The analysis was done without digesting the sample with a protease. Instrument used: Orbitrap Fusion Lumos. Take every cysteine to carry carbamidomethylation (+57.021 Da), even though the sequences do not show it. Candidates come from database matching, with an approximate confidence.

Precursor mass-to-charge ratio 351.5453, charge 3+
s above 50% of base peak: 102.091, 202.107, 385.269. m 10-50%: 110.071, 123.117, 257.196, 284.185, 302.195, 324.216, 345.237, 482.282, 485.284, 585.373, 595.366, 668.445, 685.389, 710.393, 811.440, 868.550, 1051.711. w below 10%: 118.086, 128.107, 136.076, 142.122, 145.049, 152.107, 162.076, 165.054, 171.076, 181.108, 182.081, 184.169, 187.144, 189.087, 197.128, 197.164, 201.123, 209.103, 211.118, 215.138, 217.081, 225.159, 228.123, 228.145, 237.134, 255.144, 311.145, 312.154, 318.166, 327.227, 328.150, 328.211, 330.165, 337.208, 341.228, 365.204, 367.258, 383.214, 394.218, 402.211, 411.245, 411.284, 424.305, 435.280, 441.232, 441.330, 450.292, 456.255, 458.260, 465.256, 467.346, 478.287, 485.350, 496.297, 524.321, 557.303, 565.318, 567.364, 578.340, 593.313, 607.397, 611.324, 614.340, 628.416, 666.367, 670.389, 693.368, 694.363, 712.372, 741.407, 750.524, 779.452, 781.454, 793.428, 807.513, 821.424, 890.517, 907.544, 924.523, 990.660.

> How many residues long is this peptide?
A total of 9 residues.

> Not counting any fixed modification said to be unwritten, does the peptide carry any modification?
None.

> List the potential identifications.
KLTDIARHV (very strong, 99%)

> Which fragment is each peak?
811.44 is y(7), 710.39 is y(6), 482.28 is y(4), 595.37 is y(5), 110.07 is imm(H), 255.14 is y(2), 411.25 is y(3), 441.23 is b(4)-17, 458.26 is b(4), 330.17 is internal-LTD, 456.26 is internal-DIAR, 781.45 is b(7)-17, 341.23 is internal-IAR, 312.15 is internal-LTD-18, 465.26 is y(4)-17, 118.09 is y(1), 478.29 is internal-IARH, 793.43 is y(7)-18, 225.16 is b(2)-17, 394.22 is y(3)-17, 578.34 is y(5)-17, 924.52 is y(8), 693.37 is y(6)-17, 365.20 is internal-ARH, 237.13 is y(2)-18

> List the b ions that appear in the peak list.
b4.

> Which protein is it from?
DIS3-like exonuclease 1 (DIS3L, Q8TF46, Homo sapiens), residues 631 to 639.

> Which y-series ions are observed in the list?
y1, y2, y3, y4, y5, y6, y7 and y8.